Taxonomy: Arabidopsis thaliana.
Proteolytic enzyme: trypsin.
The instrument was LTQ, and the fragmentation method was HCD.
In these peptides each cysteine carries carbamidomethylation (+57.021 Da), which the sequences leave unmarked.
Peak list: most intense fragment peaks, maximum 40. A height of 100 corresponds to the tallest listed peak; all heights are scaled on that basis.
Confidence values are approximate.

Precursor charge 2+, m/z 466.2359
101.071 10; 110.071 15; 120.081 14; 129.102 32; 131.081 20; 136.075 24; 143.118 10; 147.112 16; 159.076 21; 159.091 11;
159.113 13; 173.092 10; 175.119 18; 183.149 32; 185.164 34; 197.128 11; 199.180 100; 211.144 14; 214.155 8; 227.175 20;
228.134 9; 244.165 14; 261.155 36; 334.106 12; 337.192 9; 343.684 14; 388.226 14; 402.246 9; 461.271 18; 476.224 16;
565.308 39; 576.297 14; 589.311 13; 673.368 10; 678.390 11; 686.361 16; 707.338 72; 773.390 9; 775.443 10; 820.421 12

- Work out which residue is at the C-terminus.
  Arginine (R).

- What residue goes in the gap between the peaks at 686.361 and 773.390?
  The match is serine (S): gap 87.029, residue mass 87.032.

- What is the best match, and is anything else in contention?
  SASPIWDR, probability 99%

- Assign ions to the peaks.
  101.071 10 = none; 110.071 15 = none; 120.081 14 = none; 129.102 32 = none; 131.081 20 = a2; 136.075 24 = none; 143.118 10 = none; 147.112 16 = none; 159.076 21 = b2; 159.091 11 = immonium W;
159.113 13 = none; 173.092 10 = none; 175.119 18 = y1; 183.149 32 = none; 185.164 34 = none; 197.128 11 = none; 199.180 100 = none; 211.144 14 = none; 214.155 8 = none; 227.175 20 = none;
228.134 9 = none; 244.165 14 = none; 261.155 36 = none; 334.106 12 = none; 337.192 9 = none; 343.684 14 = y5(2+); 388.226 14 = none; 402.246 9 = none; 461.271 18 = none; 476.224 16 = y3;
565.308 39 = none; 576.297 14 = none; 589.311 13 = y4; 673.368 10 = none; 678.390 11 = none; 686.361 16 = y5; 707.338 72 = none; 773.390 9 = y6; 775.443 10 = none; 820.421 12 = none